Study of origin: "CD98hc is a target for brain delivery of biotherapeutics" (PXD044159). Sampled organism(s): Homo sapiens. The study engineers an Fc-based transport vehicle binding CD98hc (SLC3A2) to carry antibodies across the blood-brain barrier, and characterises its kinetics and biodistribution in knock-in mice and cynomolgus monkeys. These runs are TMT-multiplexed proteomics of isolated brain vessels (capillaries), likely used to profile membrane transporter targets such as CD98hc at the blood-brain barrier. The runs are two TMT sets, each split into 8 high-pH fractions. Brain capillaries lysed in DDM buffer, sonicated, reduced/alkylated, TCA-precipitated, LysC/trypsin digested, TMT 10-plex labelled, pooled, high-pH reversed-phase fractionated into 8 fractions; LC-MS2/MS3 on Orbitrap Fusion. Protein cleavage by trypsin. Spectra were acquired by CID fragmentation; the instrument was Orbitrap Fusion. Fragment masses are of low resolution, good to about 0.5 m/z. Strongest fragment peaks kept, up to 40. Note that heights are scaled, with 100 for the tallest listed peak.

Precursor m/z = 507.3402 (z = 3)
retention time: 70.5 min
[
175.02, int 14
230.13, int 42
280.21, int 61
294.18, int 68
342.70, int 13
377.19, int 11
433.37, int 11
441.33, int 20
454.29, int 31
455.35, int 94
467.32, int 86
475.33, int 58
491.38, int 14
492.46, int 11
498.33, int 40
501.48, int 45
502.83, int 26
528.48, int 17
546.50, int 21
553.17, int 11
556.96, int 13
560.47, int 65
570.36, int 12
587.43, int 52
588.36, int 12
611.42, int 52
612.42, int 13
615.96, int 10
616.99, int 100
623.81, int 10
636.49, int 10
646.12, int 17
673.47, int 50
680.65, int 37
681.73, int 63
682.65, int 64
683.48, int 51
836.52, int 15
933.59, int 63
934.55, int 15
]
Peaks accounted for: y1+ +R (175.02) | y5+ (611.42) | y7+ +PQ (836.52) | y8+ +P (933.59) | y8++ (467.32) | b1+ +[TMT6plex]-K[TMT6plex] (587.43) | b1++ (294.18) | b2++ +P (342.70) | b4++ +PQ (455.35) | b6++ +PI (560.47) | b7++ +I (616.99) | b8++ +L (673.47) | precursor-H2O+++ (501.48) | b1+ M+1 (588.36) | y5+ M+1 (612.42) | y8+ M+1 (934.55)
Call: [TMT6plex]-K[TMT6plex]PPQPIILR (prob. 0.99)
Modified residues: a TMT 6/10/11-plex tag on the N-terminus and a TMT 6/10/11-plex tag on K1 | Formula: C66[13C]8H128N16[15N]2O15 | Calculated monoisotopic mass: 1519.0016 Da | Precursor mass error: -1.8 ppm | Matched intensity: 53% | Cleavages seen: 6 of 8 | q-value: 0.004 | Source protein: Laminin subunit alpha-5 (LAMA5, O15230) | Position in protein: 1227-1235 | Taxon: Homo sapiens | Observed mass: 1518.999 Da